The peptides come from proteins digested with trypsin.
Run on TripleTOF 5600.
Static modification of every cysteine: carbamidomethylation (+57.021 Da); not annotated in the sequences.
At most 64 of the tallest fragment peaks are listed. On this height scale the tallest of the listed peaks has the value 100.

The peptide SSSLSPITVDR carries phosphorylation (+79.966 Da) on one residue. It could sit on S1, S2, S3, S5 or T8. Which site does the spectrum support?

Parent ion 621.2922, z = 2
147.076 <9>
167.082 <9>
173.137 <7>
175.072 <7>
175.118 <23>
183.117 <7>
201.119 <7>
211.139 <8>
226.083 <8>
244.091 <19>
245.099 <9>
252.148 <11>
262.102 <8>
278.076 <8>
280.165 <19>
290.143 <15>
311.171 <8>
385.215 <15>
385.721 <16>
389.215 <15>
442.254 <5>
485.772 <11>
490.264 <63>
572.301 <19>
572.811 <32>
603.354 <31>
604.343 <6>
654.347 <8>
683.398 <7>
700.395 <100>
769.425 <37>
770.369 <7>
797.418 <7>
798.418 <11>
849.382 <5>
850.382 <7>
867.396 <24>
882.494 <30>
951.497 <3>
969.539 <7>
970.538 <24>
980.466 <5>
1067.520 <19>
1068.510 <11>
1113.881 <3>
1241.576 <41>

The fragment evidence, b3 at 262.102, y7 at 867.396 and y8 at 980.466, agrees with S5 but not with S3. S5, not S2, is consistent with b3 at 262.102, y7 at 867.396 and y9 at 1067.520. Supporting ion data: y4 at 490.264, y5 at 603.354 and y6 at 700.395. Fit: S5, not T8. Site: S5. Peptide: SSSLS[Phospho]PITVDR.

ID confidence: high, 99%
Annotated peaks:
  700.395 y6
  490.264 y4
  1241.576 parent
  769.425 y7-H3PO4
  603.354 y5
  882.494 y8-H3PO4
  867.396 y7
  175.118 y1
  1067.520 y9
  572.301 parent-H3PO4++
  244.091 b3-H2O
  389.215 y3
  290.143 y2
  385.215 y7-H3PO4++
  147.076 a2
  262.102 b3
  654.347 b7-H3PO4
  969.539 y9-H3PO4
  175.072 b2
  850.382 y7-NH3
  849.382 y7-H2O
  980.466 y8